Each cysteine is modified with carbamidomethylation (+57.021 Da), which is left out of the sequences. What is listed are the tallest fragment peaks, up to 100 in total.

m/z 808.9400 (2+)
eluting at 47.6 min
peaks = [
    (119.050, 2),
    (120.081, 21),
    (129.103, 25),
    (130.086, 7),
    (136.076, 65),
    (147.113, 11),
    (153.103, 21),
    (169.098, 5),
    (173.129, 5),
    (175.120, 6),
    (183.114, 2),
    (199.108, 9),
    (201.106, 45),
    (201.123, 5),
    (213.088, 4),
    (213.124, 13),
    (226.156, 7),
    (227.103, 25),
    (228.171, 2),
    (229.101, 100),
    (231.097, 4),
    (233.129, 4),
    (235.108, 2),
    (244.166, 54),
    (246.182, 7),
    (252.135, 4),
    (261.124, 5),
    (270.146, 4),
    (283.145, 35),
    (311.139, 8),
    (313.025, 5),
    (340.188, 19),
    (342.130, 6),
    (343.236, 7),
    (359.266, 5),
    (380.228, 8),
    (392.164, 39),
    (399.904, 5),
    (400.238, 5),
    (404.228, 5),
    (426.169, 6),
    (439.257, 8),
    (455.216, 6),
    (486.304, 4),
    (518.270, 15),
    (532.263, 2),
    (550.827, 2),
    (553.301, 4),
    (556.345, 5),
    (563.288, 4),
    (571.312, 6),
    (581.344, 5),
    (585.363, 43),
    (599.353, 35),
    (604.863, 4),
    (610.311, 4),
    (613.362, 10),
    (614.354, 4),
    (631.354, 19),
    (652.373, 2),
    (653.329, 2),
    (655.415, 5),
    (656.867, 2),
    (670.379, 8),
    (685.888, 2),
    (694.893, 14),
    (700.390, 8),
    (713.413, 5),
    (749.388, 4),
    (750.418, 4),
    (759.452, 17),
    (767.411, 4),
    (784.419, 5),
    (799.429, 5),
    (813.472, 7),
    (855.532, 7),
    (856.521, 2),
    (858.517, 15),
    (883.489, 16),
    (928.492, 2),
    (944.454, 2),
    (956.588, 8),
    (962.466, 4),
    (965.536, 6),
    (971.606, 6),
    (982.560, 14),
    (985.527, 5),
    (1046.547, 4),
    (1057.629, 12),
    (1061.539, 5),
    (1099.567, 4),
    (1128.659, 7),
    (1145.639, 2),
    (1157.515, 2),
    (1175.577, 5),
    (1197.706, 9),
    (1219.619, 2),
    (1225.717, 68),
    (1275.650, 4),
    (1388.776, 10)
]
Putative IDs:
* PMYPATTSLVNVVPK, firm
Theoretical neutral mass: 1615.8644 Da | Error: +0.7 ppm | Cleavages seen: 11 of 14 | Precursor neutral mass: 1615.865 Da | Order not fixed by the main ion series: P1-M2, S8-L9
Assigned peaks: 129.103: y1-H2O | 130.086: y1-NH3 | 136.076: imm Y | 147.113: y1 | 169.098: internal PA | 173.129: internal SL-CO | 183.114: internal SL-H2O | 201.106: a2 | 201.123: internal SL | 226.156: y2-H2O | 229.101: b2 | 233.129: internal YP-CO | 244.166: y2 | 252.135: internal PAT-H2O | 261.124: internal YP | 270.146: internal PAT | 343.236: y3 | 392.164: b3 | 556.345: y5 | 571.312: internal PATTSL | 613.362: y12++ | 655.415: y6 | 685.888: y13-H2O++ | 694.893: y13++ | 855.532: y8 | 944.454: b9-H2O | 962.466: b9 | 1057.629: y10 | 1061.539: b10 | 1128.659: y11 | 1175.577: b11 | 1225.717: y12 | 1388.776: y13

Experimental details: Organism: Homo sapiens. The spectra were recorded with HCD fragmentation.